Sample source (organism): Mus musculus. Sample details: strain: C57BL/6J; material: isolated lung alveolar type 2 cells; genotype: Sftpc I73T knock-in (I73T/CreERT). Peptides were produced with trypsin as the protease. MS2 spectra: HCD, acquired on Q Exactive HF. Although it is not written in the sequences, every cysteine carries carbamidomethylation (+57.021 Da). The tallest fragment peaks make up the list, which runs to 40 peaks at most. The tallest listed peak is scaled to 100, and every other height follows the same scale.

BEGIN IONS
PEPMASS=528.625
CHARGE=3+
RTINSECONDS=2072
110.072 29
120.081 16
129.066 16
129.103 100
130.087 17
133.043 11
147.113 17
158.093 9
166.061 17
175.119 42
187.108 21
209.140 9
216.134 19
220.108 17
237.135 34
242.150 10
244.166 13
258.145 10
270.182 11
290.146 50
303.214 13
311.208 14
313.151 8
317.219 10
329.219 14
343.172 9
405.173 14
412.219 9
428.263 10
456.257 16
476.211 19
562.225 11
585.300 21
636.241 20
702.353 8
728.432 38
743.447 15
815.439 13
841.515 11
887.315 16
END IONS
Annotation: 147.11: y1, 743.45: y6, 343.17: b3, 456.26: b4, 585.30: b5, 129.10: y1-H2O, 130.09: y1-NH3, 258.15: y2-NH3, 428.26: a4
Sequence: GRELEQQNLQLQK
Confidence in the match: good, 90%
PTMs: none
Formula: C66H114N22O23
Theoretical neutral mass: 1582.8427 Da
Bond coverage: 5 of 12
Protein: Cingulin (Cgn, P59242)
Location: 664-676
Observed mass: 1582.853 Da
Order not shown by the fragments: G1-E3, N8-Q12